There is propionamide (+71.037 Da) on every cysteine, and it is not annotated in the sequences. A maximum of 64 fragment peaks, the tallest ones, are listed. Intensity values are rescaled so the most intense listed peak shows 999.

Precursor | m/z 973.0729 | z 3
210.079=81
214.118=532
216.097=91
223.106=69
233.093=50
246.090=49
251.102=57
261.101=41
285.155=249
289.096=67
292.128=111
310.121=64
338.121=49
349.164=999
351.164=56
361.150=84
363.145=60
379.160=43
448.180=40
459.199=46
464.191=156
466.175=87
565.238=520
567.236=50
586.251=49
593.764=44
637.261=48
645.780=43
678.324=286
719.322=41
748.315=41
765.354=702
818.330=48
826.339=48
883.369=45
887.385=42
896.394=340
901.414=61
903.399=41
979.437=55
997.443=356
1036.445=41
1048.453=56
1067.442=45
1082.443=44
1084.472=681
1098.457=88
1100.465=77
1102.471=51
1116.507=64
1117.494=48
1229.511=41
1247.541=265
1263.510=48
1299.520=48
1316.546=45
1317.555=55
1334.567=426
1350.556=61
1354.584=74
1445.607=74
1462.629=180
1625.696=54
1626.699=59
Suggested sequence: NVACKN[+0.9840]GQTNCYQSYSTM[+15.9949]SITDCR (0.50); alternatively NVACKNGQTN[+0.9840]CYQSYSTM[+15.9949]SITDCR (0.15); alternatively NVACKNGQTNCYQSYSTM[+15.9949]SITDCR at M+1 (0.15); alternatively something else (0.20)
Fragment assignments (top candidate):
- 214.118: b_2
- 216.097: internal-TN
- 223.106: internal-SY-28
- 233.093: internal-SY-18
- 246.090: internal-AC
- 251.102: internal-SY
- 261.101: internal-NC-28
- 285.155: b_3
- 289.096: internal-NC
- 292.128: internal-YQ
- 349.164: y_2
- 361.150: internal-YQS-18
- 379.160: internal-YQS
- 459.199: b_4
- 464.191: y_3
- 466.175: internal-CYQ
- 565.238: y_4
- 678.324: y_5
- 765.354: y_6
- 1084.472: b_10-18
- 1100.465: y_9
- 1350.556: y_11

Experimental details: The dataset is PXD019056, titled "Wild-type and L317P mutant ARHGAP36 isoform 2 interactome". The sample material stems from Mus musculus. The sample: strain: NIH-3T3; material: fibroblast cells; treatment: retroviral transduction of ARHGAP36-LAP; time: 24 hours after transduction; medium: DMEM with 10% calf serum; extract: LAP tandem affinity purification (anti-GFP and S-protein beads), on-bead digest. The digesting enzyme was trypsin.